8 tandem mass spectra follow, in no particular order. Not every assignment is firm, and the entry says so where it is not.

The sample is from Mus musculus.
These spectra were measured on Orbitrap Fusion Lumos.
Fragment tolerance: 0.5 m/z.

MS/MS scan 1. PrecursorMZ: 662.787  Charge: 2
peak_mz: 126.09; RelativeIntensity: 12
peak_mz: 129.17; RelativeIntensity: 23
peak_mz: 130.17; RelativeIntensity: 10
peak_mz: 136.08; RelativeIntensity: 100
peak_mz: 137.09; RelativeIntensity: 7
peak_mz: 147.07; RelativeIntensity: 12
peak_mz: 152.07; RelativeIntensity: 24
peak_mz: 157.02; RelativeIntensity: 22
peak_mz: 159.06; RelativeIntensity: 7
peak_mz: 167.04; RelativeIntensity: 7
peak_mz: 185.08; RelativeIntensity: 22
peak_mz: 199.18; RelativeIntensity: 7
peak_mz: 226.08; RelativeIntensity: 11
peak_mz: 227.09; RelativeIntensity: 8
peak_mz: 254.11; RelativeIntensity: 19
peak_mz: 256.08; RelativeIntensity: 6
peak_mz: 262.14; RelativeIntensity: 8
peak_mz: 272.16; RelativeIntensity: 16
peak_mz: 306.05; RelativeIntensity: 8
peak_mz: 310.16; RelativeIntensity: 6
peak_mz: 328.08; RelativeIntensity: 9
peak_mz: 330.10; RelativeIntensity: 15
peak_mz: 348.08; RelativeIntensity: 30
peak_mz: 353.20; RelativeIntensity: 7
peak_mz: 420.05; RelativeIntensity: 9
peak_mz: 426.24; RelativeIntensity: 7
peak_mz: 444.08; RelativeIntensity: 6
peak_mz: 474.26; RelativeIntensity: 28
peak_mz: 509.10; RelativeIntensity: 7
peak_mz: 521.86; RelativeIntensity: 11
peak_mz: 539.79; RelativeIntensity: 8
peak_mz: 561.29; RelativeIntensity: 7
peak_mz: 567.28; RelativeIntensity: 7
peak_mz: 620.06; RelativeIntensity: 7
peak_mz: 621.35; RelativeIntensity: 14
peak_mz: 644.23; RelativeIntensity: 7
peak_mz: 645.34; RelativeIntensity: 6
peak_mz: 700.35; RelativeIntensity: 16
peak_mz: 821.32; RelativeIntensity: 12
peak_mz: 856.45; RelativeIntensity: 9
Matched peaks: y4 = 474.26, y1-H2O = 129.17, b2 = 185.08, a2 = 157.02, b3-H2O = 254.11, b3 = 272.16, y6 = 700.35, y1 = 147.07, y10-H3PO4^2 = 521.86, y8-H3PO4 = 856.45, b4-H2O = 353.20, b2-H2O = 167.04
Candidates, best first: {"SPSVSS(+79.97)PEPTEK": 0.80, "SPSVS(+79.97)SPEPTEK": 0.15}
Positional isomers that this scan does not fully resolve.
Protein: Serine/arginine repetitive matrix protein 2 (Srrm2, Q8BTI8) | Location: 1683-1694

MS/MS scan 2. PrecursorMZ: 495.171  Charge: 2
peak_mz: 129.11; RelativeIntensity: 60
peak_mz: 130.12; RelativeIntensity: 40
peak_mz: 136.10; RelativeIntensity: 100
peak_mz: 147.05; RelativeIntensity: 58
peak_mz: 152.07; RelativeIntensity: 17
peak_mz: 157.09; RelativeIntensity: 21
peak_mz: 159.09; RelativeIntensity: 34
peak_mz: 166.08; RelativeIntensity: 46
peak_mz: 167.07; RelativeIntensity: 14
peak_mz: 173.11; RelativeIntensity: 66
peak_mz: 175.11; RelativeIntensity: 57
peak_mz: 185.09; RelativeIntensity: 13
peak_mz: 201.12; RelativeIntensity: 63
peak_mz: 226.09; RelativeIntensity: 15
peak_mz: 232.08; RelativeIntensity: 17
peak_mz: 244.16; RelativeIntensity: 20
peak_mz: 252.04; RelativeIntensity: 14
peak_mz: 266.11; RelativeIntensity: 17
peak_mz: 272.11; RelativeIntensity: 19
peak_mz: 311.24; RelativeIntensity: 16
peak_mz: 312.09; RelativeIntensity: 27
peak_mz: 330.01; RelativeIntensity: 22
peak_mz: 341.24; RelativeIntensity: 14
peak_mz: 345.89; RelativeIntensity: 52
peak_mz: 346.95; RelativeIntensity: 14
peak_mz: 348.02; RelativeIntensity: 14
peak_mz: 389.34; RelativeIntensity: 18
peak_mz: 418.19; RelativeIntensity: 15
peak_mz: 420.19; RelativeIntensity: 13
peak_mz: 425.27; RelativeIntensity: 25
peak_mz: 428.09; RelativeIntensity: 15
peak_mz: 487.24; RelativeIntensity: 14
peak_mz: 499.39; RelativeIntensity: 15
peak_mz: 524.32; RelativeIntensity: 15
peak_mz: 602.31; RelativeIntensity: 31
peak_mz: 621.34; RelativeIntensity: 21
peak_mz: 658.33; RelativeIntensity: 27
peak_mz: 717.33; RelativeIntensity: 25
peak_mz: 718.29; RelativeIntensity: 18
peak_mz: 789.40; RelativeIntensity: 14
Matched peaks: a2 = 147.05, y1 or b2 = 175.11, immonium W = 159.09, y5-H3PO4 = 602.31, y6-H3PO4 or b7-H3PO4 = 717.33, b2-H2O or y1-H2O = 157.09, y4-H3PO4^2 = 244.16, b3-H2O = 272.11, y2 = 232.08, y3 = 418.19, y4-H3PO4 = 487.24
Candidates, best first: {"SSDDS(+79.97)WGR": 0.90, "SS(+79.97)DDSWGR": 0.05}
Positional isomers that this scan does not fully resolve.
Matched intensity: 28% | Protein: Rab11 family-interacting protein 5 (Rab11fip5, Q8R361) | Location: 382-389 | Residues whose order the peaks leave open: S1-S5, G7-R8

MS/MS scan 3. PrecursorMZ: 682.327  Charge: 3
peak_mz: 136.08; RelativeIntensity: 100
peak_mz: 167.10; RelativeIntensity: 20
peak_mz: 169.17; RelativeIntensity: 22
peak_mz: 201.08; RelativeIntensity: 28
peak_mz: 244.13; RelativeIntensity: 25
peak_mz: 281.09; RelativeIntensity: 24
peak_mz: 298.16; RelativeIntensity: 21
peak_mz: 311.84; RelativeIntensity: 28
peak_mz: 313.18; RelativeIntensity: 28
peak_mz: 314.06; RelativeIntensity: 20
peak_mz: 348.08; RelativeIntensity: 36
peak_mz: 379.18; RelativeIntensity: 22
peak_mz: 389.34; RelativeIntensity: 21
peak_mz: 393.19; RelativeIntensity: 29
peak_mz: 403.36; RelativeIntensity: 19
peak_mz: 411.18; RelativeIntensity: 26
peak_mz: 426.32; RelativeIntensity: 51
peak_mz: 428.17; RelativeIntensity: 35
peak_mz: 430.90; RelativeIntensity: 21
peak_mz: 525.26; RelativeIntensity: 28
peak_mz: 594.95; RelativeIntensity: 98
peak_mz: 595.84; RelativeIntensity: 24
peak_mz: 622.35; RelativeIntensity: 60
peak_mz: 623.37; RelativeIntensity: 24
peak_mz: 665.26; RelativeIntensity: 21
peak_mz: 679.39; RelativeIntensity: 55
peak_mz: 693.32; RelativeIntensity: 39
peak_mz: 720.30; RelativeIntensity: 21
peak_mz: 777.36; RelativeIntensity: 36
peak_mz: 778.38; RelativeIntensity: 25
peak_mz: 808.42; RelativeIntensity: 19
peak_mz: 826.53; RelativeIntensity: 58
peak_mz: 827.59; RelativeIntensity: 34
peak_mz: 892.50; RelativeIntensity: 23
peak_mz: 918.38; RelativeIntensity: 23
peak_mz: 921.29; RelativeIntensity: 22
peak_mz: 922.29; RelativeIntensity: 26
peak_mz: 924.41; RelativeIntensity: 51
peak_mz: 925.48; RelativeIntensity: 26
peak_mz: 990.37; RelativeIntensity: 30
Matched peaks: y6-H3PO4 = 622.35, y8-H3PO4 = 826.53, y7-H3PO4 = 679.39, y8 = 924.41, y4-H3PO4 = 426.32, b6 = 693.32, y7 = 777.36, y8-H3PO4 13C = 827.59, b9-H2O = 990.37, b4-H2O or y3-H2O = 393.19, y5-H3PO4 = 525.26, y6-H3PO4^2 = 311.84, y3-H3PO4 = 313.18, y8 13C = 925.48, y3 = 411.18, y2 = 244.13, y16^2 = 918.38, b16-H2O^2 = 892.50, b8 = 921.29, y7^2 = 389.34, a6 = 665.26, b3 = 298.16, y6 = 720.30
Candidates, best first: {"LPSIS(+79.97)DLDSIFGPVLS(+79.97)PK": 0.60, "LPS(+79.97)ISDLDSIFGPVLS(+79.97)PK": 0.30, "LPSISDLDS(+79.97)IFGPVLS(+79.97)PK": 0.05}
Positional isomers that this scan does not fully resolve.
Protein: SH3-containing GRB2-like protein 3-interacting protein 1 (Sgip1, Q8VD37) | Location: 285-302

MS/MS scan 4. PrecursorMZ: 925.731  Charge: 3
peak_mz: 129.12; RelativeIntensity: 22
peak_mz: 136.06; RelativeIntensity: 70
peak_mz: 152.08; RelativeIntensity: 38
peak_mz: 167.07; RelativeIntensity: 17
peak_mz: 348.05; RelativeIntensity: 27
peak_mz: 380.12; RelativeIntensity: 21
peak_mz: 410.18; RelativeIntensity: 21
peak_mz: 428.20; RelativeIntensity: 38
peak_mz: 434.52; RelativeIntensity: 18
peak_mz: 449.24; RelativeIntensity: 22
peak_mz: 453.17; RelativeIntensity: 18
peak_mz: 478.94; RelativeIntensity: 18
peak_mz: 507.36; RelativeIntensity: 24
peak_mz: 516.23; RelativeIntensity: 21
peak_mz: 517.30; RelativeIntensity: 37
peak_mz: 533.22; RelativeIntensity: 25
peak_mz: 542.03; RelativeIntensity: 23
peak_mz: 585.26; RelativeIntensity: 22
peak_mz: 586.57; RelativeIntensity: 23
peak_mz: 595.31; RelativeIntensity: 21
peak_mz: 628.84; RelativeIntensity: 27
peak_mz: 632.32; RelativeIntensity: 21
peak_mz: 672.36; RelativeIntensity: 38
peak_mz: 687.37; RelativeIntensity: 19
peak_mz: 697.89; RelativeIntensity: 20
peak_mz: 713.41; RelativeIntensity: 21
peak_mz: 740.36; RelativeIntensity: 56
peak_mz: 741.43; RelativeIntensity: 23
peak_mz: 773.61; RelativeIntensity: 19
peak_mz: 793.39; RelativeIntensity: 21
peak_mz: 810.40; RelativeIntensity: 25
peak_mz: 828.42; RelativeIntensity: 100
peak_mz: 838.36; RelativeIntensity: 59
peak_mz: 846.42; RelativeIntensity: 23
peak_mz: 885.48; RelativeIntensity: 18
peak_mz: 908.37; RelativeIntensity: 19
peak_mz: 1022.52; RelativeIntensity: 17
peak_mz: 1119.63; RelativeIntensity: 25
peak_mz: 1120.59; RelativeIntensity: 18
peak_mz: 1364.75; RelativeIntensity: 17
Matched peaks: nothing assigned
Candidates, best first: no confident match

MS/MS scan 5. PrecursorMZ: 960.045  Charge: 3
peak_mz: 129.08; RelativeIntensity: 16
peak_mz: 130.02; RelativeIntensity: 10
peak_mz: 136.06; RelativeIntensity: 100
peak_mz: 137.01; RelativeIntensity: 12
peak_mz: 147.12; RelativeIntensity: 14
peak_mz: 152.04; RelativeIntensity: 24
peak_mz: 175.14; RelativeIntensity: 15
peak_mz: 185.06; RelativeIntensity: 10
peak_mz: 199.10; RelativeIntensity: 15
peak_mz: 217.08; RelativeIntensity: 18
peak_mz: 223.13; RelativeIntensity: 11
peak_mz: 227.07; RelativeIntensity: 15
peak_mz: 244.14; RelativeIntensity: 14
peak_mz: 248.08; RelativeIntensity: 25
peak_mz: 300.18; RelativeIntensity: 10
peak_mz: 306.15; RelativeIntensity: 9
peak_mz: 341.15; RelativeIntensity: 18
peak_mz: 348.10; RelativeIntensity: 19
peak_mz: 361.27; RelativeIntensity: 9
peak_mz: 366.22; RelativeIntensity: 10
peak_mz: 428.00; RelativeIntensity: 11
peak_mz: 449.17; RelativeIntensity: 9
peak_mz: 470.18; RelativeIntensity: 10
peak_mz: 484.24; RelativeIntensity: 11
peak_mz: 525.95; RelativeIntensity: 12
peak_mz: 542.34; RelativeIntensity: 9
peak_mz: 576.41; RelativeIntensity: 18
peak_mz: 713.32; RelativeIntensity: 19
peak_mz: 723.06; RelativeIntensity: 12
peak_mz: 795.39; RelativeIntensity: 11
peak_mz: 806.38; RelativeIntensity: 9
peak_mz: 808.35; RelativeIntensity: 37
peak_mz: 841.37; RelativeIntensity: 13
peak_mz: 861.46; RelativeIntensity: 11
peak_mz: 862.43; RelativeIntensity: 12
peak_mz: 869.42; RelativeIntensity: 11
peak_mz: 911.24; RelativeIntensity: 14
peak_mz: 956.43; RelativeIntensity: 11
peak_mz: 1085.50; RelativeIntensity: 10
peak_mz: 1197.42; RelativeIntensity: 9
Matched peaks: nothing assigned
Candidates, best first: unassigned

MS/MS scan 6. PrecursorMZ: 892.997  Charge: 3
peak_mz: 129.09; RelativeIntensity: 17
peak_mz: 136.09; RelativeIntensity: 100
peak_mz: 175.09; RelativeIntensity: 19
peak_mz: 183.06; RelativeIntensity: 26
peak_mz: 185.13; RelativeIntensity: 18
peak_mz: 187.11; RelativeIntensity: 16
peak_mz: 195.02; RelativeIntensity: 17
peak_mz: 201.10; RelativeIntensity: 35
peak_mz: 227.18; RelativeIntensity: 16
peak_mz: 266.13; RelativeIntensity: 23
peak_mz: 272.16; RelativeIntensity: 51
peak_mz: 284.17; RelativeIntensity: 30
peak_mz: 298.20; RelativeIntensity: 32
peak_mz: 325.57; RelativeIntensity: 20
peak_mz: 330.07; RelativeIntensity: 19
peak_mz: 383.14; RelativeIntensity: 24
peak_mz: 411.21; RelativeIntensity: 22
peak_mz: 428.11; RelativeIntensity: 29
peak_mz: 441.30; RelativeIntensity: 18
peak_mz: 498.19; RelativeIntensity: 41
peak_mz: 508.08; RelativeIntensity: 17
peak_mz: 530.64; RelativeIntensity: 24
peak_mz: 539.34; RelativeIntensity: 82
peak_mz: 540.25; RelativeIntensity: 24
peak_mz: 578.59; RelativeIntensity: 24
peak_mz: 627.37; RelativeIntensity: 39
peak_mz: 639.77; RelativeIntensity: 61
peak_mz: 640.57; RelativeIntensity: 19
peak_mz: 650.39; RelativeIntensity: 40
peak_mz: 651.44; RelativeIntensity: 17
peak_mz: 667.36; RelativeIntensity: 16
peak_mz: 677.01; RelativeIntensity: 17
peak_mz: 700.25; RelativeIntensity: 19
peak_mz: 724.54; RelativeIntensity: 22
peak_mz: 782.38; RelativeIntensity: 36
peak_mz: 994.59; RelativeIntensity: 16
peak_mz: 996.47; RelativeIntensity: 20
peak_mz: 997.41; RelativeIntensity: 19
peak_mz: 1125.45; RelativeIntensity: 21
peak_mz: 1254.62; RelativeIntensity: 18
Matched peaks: y5 = 539.34, y16^3 = 627.37, y7 = 782.38, b2 = 201.10, b3-H2O = 298.20, y2 = 284.17, b2-H2O = 183.06, y5 13C = 540.25, y2-H2O = 266.13, b4-H2O = 411.21, y10 = 1125.45, y9 = 996.47, b7-H3PO4 = 700.25, y11 = 1254.62, y8^2 = 441.30, y1-H2O = 129.09, y6 = 667.36
Candidates, best first: {"EADIDS(+79.97)SDES(+79.97)DVEEDVDQPSAHK": 0.35, "EADIDSS(+79.97)DES(+79.97)DVEEDVDQPSAHK": 0.35, "EADIDS(+79.97)S(+79.97)DESDVEEDVDQPSAHK": 0.25}
Positional isomers that this scan does not fully resolve.
Protein: Cleavage and polyadenylation specificity factor subunit 2 (Cpsf2, O35218) | Location: 414-436

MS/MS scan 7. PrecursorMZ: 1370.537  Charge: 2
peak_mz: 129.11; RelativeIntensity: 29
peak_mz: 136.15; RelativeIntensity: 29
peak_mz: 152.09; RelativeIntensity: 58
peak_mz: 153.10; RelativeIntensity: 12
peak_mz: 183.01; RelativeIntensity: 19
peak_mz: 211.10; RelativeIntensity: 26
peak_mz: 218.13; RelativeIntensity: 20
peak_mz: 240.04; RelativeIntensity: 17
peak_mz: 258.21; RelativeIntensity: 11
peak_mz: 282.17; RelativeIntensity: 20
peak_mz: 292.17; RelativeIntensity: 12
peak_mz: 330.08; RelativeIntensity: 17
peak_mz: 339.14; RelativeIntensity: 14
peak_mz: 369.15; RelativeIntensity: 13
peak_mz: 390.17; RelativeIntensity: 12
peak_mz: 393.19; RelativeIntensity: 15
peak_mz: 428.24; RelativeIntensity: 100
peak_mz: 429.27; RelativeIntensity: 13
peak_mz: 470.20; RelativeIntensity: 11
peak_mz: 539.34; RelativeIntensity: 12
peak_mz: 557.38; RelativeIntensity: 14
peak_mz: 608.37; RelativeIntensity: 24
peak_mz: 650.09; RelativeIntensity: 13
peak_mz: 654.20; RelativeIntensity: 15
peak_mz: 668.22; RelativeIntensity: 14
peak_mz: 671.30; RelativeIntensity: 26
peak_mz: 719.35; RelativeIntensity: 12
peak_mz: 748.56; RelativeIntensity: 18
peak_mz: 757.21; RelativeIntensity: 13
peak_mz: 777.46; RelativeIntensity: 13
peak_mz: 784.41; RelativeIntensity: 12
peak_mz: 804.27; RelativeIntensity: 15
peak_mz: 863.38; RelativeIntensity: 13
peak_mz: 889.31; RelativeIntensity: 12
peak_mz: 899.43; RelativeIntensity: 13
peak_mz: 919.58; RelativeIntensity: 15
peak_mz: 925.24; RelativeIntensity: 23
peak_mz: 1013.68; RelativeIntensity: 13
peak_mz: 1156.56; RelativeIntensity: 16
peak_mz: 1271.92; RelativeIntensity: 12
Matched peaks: nothing assigned
Candidates, best first: no peptide assigned

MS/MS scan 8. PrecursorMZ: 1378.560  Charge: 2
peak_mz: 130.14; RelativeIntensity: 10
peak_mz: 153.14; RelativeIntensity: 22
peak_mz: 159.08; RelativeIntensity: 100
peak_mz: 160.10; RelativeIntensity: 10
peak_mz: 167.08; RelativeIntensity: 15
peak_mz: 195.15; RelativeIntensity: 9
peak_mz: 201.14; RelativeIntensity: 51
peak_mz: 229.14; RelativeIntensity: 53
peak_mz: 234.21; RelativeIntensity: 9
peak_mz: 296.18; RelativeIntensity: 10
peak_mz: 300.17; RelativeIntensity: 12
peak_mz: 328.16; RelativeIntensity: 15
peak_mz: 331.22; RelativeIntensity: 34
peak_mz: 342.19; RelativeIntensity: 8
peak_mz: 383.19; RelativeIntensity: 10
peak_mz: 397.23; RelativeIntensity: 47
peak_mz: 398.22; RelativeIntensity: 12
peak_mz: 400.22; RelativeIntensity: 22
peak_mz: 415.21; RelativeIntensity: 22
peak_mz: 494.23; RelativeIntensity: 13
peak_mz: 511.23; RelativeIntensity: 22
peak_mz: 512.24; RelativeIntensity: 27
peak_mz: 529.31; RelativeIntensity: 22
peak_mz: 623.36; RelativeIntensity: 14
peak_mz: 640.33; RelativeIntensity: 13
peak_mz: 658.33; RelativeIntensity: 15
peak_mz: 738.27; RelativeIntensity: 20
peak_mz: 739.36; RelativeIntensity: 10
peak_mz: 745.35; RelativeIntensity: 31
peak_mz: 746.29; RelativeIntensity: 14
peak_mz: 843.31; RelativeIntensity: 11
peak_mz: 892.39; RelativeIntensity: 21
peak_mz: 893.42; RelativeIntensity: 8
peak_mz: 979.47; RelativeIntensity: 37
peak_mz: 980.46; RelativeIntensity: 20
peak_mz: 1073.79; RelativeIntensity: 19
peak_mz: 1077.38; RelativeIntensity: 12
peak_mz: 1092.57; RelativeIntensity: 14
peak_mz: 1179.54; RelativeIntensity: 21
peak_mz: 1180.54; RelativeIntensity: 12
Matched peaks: immonium W = 159.08, b2 = 229.14, a2 = 201.14, b3-H2O = 397.23, y9-H3PO4 = 979.47, y3 = 331.22, y7-H3PO4 = 745.35, b4 = 512.24, b3 = 415.21, y5-H3PO4 = 529.31, y4-H3PO4 = 400.22, y8-H3PO4 = 892.39, y11-H3PO4 = 1179.54, y6-H2O = 738.27, y9-H3PO4 13C = 980.46, y6-H3PO4 = 658.33, y7-H3PO4 13C = 746.29, y10-H3PO4 = 1092.57, b4-H2O = 494.23, y9 = 1077.38, b3-H2O 13C = 398.22, y11-H3PO4 13C = 1180.54, y7 = 843.31, y6-H2O 13C = 739.36, y1-NH3 = 130.14, y2 = 234.21, y8-H3PO4 13C = 893.42
Candidates, best first: {"DLWPMVS(+79.97)PEDTQSLSFSEES(+79.97)PSK": 0.90, "DLWPMVSPEDT(+79.97)QSLSFSEES(+79.97)PSK": 0.05}
Positional isomers that this scan does not fully resolve.
Matched intensity: 79% | Protein: Microtubule-associated protein 1A (Map1a, Q9QYR6) | Location: 1171-1193 | Residues whose order the peaks leave open: D1-L2, M5-L14, S15-F16, S17-S20, S22-K23